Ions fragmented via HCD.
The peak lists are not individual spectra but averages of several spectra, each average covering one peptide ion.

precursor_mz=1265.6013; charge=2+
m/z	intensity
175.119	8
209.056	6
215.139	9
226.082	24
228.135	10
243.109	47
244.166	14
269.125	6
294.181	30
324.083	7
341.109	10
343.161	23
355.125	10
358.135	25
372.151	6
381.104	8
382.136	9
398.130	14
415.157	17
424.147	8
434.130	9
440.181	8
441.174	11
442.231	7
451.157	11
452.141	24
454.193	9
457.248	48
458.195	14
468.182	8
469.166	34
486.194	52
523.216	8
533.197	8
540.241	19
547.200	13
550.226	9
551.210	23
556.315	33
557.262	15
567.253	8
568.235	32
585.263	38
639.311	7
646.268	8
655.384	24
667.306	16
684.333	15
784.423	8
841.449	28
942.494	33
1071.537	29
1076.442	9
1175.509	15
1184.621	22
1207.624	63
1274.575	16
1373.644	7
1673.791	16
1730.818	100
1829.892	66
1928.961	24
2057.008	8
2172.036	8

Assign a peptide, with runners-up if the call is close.
NQDGAVVGC[+57.0215]TALC[+57.0215]IETGEVVYFK 99%

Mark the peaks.
226.082 b2-NH3, 228.135 internal GAV, 243.109 b2, 294.181 y2, 341.109 b3-NH3, 343.161 internal DGAV, 358.135 b3, 372.151 internal QDGA, 398.130 b4-NH3, 415.157 b4, 457.248 y3, 458.195 a5, 468.182 b5-H2O, 469.166 b5-NH3, 486.194 b5, 556.315 y4, 557.262 a6, 567.253 b6-H2O, 568.235 b6-NH3, 585.263 b6, 655.384 y5, 667.306 b7-NH3, 684.333 b7, 784.423 y6, 841.449 y7, 942.494 y8, 1071.537 y9, 1184.621 y10

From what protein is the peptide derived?
Succinate dehydrogenase flavoprotein subunit (sdhA, P0AC41), residues 172 to 194.

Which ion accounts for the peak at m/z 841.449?
What appears at m/z 841.449 is y7, namely the last 7 residues (GEVVYFK), charge 1+.

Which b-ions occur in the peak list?
b2, b3, b4, b5, b6 and b7.